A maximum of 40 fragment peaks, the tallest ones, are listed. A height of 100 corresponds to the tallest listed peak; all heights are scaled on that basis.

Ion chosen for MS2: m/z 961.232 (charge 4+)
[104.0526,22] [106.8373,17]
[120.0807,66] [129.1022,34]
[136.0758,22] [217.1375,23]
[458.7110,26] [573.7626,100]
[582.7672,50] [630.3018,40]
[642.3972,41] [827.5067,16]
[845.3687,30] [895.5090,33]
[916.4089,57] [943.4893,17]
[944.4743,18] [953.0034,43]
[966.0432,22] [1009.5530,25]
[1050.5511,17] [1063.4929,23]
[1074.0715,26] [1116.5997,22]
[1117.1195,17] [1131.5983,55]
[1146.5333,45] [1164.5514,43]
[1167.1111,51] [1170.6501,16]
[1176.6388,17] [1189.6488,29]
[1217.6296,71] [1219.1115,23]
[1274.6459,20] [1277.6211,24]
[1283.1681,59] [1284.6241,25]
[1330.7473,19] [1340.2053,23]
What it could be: {"TGRAEASGDAFTIMTADELDFAAAVENFIGKPIERK": "highly likely"}
Modified residues: none; Monoisotopic mass: 3840.8993 Da; Explained intensity: 74%; Bonds covered: 15 of 35; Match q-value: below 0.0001; Residues whose order the peaks leave open: T1-D9, F21-V25, E26-I29, G30-K31, P32-K36
Annotated peaks:
m/z 104.0526: immonium M
m/z 120.0807: immonium F
m/z 129.1022: y1-H2O
m/z 458.7110: b10²⁺
m/z 573.7626: b12-H2O²⁺
m/z 582.7672: b12²⁺
m/z 630.3018: b13-H2O²⁺
m/z 642.3972: y5
m/z 827.5067: y7
m/z 845.3687: b9
m/z 895.5090: y16²⁺
m/z 916.4089: b10
m/z 953.0034: y17²⁺
m/z 1009.5530: y18²⁺
m/z 1063.4929: b11
m/z 1074.0715: y19²⁺
m/z 1131.5983: y20²⁺
m/z 1146.5333: b12-H2O
m/z 1167.1111: y21²⁺
m/z 1217.6296: y22²⁺
m/z 1274.6459: y23-NH3²⁺
m/z 1277.6211: b13
m/z 1283.1681: y23²⁺
m/z 1330.7473: y11

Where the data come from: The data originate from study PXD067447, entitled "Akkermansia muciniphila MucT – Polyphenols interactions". The sample material stems from Akkermansia muciniphila ATCC BAA-835. Sample details: strain: MucT (ATCC BAA-835); material: cells; medium: basal medium; treatment: vehicle control; time: 21 h. Enzyme used for proteolysis: trypsin. Fragmentation was carried out by HCD, with Orbitrap Exploris 480 as the instrument.